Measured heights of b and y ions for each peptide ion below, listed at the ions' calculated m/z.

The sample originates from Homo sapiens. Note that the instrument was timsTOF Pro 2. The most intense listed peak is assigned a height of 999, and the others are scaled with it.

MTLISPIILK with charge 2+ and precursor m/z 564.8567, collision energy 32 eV
346.180 | 400 b3+
546.296 | 525 b5+
583.418 | 688 y5+
670.450 | 999 y6+
783.534 | 929 y7+
869.516 | 249 b8+
896.618 | 665 y8+
997.666 | 295 y9+

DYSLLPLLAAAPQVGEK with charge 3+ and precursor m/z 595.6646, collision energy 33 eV
479.214 | 999 b4+
592.298 | 947 b5+
657.357 | 612 y6+
728.394 | 468 y7+
799.431 | 687 y8+
870.468 | 335 y9+

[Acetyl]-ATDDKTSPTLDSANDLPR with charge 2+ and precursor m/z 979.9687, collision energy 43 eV
272.172 | 567 y2+
385.256 | 999 y3+
674.299 | 767 b6+
761.331 | 419 b7+
887.422 | 638 y8+
1187.543 | 406 b11+
1198.606 | 567 y11+
1285.638 | 290 y12+

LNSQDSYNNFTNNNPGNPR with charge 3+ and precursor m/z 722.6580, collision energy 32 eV
270.648 | 504 y5++
272.172 | 491 y2+
327.670 | 528 y6++
386.215 | 627 y3+
443.225 | 446 b4+
443.236 | 491 y4+
492.236 | 381 y9++
540.289 | 999 y5+
558.252 | 799 b5+
565.771 | 483 y10++
645.284 | 589 b6+
654.332 | 336 y6+
768.375 | 434 y7+
804.861 | 847 y14++
808.347 | 888 b7+
882.418 | 602 y8+
922.390 | 516 b8+
983.465 | 589 y9+
1036.433 | 610 b9+
1130.534 | 250 y10+
1183.501 | 311 b10+
1244.577 | 299 y11+

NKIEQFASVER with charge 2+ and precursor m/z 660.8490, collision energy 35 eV
304.162 | 539 y2+
356.229 | 999 b3+
485.272 | 715 b4+
561.299 | 940 y5+
613.330 | 328 b5+
708.367 | 715 y6+
760.399 | 780 b6+
836.426 | 635 y7+
918.468 | 620 b8+
965.469 | 992 y8+
1078.553 | 802 y9+

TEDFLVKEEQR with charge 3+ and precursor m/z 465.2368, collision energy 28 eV
231.098 | 540 b2+
417.224 | 415 b7++
432.220 | 270 y3+
451.259 | 534 y7++
493.193 | 273 b4+
524.793 | 386 y8++
561.263 | 591 y4+
582.306 | 528 y9++
606.277 | 449 b5+
610.296 | 346 b10++
646.828 | 757 y10++
689.358 | 999 y5+
788.426 | 251 y6+
833.440 | 214 b7+
901.510 | 283 y7+